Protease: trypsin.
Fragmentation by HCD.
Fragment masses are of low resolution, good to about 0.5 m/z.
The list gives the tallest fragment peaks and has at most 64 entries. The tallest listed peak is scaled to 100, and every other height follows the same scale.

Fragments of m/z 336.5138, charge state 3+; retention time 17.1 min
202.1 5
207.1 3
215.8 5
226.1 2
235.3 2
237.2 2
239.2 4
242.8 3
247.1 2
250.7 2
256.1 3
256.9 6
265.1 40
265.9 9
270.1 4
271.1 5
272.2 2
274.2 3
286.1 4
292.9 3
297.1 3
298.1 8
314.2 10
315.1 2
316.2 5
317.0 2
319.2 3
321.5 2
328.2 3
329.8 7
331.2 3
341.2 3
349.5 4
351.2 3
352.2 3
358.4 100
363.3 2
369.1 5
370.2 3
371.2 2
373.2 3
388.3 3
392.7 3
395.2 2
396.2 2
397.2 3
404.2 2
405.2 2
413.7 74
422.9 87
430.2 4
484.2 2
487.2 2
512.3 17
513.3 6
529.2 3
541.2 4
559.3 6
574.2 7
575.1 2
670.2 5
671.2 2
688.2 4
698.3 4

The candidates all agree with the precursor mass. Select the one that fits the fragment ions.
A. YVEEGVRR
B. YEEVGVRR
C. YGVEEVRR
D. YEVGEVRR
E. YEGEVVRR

It's E: YEGEVVRR.

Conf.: very strong, 99%
Annotated peaks: a2 or y4^2 = 265.1; y2-NH3 = 314.2; y2 = 331.2; y6^2 = 358.4; y7-H2O^2 = 413.7; y7^2 = 422.9; y3 = 430.2; y4-NH3 = 512.3; y4-NH3 isotope = 513.3